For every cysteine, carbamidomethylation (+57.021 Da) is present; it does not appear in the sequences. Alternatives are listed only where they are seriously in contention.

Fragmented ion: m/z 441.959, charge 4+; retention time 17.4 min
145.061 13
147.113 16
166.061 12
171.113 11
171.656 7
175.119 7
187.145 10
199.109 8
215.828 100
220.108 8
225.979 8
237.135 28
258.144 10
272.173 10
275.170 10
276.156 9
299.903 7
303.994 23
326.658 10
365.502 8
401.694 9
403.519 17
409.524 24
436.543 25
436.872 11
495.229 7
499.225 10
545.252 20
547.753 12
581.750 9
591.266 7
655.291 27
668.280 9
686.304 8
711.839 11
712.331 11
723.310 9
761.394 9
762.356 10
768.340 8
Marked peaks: 147.113 -> y(1) +K; 276.156 -> y(2) +E; 723.310 -> y(7); 499.225 -> y(9)++ +HH; 547.753 -> y(10)++ +P; 365.502 -> y(10)+++; 591.266 -> y(11)++ +S; 655.291 -> y(13)++ +GA; 711.839 -> y(14)++ +L; 762.356 -> y(15)++ +T; 145.061 -> b(2) +GS; 258.144 -> y(2)-H2O
Likeliest peptide: GSPTLGASPHHSSSGEEK
Estimated probability: 99%
Modified residues: none | Molecular formula: C72H113N23O29 | Calculated mass: 1763.8075 Da | Intensity explained: 25% | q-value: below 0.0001 | Observed mass: 1763.807 Da

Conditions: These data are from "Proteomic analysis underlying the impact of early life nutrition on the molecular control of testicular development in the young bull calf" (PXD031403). The sample was taken from Bos taurus. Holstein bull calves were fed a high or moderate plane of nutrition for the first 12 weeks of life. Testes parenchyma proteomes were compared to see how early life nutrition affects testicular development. Recorded for this sample: material: testes parenchyma. For digestion, trypsin was used. Instrument used: Q Exactive. Fragmentation used: HCD.